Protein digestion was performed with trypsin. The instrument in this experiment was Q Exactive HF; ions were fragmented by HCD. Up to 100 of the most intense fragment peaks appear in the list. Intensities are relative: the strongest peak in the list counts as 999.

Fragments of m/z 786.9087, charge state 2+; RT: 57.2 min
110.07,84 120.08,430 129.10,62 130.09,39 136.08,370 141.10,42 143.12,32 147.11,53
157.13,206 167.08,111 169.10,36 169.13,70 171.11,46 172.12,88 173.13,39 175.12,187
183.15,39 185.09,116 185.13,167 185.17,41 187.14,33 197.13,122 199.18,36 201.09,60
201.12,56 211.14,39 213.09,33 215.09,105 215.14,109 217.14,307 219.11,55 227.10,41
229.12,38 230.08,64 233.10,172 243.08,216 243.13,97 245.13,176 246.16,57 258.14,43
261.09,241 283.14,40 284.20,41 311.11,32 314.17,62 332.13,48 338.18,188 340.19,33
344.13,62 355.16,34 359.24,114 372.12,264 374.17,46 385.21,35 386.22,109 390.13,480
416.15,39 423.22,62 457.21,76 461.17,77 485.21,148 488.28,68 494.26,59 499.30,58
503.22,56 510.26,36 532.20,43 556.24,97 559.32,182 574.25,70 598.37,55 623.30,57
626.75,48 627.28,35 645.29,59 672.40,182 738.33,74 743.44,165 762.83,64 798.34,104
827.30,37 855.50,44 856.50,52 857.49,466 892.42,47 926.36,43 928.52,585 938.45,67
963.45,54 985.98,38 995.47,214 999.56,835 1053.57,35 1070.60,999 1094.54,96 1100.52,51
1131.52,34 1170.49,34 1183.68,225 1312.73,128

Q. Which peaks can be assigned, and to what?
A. int(IA-CO) 157.13, y1+ 175.12, int(IA) 185.13, int(AE) 201.09, int(EI-CO) 215.14, a2+ 233.10, b2-H2O+ 243.08, int(EI) 243.13, y2+ 246.16, b2+ 261.09, int(EIA) 314.17, y3+ 359.24, b3-H2O+ 372.12, int(MEI) 374.17, int(EIAA) 385.21, b3+ 390.13, b4-H2O+ 485.21, y4+ 488.28, b4+ 503.22, b5-H2O+ 556.24, y5+ 559.32, b5+ 574.25, b6-H2O+ 627.28, b6+ 645.29, y6+ 672.40, y7+ 743.44, y8+ 857.49, y9+ 928.52, y10+ 999.56, y11-NH3+ 1053.57, y11+ 1070.60, y12+ 1183.68, y13+ 1312.73

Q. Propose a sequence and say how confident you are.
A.
- EMEIAAANALAELAR 99%

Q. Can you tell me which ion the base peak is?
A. mz=1070.60; ion=y11+; description=the last 11 residues (AAANALAELAR), charge 1+